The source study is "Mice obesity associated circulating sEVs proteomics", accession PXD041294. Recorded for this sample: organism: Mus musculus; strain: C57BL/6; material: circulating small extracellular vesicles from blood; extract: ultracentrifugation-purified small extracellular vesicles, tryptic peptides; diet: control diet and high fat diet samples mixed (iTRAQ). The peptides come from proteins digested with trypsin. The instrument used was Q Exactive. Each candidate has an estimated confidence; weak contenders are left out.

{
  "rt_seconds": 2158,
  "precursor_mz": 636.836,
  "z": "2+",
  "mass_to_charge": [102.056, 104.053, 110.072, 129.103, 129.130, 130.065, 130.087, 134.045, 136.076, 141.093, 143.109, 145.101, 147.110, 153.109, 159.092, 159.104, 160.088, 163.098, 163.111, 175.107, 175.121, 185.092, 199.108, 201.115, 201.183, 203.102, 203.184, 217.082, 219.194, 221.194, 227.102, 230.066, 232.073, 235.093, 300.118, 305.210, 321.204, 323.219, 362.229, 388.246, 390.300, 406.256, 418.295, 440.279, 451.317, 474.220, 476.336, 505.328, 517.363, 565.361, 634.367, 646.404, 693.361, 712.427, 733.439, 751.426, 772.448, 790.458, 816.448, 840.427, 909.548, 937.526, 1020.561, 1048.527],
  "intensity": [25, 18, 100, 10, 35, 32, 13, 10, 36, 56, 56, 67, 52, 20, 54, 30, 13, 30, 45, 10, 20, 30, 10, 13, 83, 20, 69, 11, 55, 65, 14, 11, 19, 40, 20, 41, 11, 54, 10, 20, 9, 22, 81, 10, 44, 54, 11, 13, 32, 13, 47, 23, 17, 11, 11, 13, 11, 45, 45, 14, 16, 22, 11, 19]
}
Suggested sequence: [iTRAQ8plex]-LVESGFTTD
Posterior probability: 99%
Competing matches: none found
Mods: an iTRAQ 8-plex tag on the N-terminus
Elemental formula: C49[13C]7H89N12[15N]O20
Monoisotopic mass: 1271.6552 Da
Share of listed intensity explained: 19%
Backbone bonds with an ion: 8 of 8
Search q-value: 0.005
Peptide ends: one end was not made by the enzyme
Fragment assignments: y1 (134.045), y2 (235.093), b1 (418.295), b2 (517.363), b3 (646.404), b4 (733.439), b5 (790.458), b6 (937.526), y2-H2O (217.082), b5-H2O (772.448), b7-H2O (1020.561), a1 (390.300), immonium E (102.056), tag ion (305.210)